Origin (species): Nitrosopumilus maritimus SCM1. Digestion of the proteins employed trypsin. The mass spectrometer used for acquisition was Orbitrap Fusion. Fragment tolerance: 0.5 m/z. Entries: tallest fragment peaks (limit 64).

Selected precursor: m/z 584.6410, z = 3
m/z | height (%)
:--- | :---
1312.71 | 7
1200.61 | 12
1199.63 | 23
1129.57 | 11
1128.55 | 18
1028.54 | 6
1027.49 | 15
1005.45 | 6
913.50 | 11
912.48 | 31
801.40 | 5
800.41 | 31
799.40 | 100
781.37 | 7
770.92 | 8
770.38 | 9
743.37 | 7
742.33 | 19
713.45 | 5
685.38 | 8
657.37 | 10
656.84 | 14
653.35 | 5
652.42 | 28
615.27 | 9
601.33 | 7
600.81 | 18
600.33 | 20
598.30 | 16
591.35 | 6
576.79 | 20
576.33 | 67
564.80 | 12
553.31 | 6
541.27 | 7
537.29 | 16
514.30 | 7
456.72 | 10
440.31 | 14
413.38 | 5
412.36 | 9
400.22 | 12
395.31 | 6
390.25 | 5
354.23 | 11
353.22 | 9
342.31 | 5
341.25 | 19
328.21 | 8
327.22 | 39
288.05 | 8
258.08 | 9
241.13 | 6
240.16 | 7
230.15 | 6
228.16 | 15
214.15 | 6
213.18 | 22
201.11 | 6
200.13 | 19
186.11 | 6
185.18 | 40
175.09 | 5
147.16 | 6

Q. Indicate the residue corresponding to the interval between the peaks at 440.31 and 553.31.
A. The gap comes to 113.00. The residue that fits is leucine or isoleucine (L/I), residue mass 113.08.

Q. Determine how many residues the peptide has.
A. Number of residues: 18.

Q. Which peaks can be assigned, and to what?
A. 175.09 -> y1 +R, 541.27 -> y5, 598.30 -> y6 +G, 685.38 -> y7 +S, 742.33 -> y8 +G, 799.40 -> y9 +G, 400.22 -> y9^2+, 912.48 -> y10 +L, 456.72 -> y10^2+, 1027.49 -> y11 +D, 1128.55 -> y12 +T, 564.80 -> y12^2+, 1199.63 -> y13 +A, 600.33 -> y13^2+, 1312.71 -> y14 +L, 656.84 -> y14^2+, 713.45 -> y15^2+ +L, 770.38 -> y16^2+ +N, 213.18 -> b2 +IV, 327.22 -> b3 +N, 440.31 -> b4 +L, 553.31 -> b5 +L, 781.37 -> y9-H2O, 591.35 -> y13-H2O^2+, 185.18 -> a2, 412.36 -> a4, 743.37 -> y8 M+1, 800.41 -> y9 M+1, 913.50 -> y10 M+1, 1028.54 -> y11 M+1, 1129.57 -> y12 M+1, 1200.61 -> y13 M+1

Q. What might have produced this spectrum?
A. IVNLLATDLGGSGGGHDR
Certainty: 0.99
Other contenders: none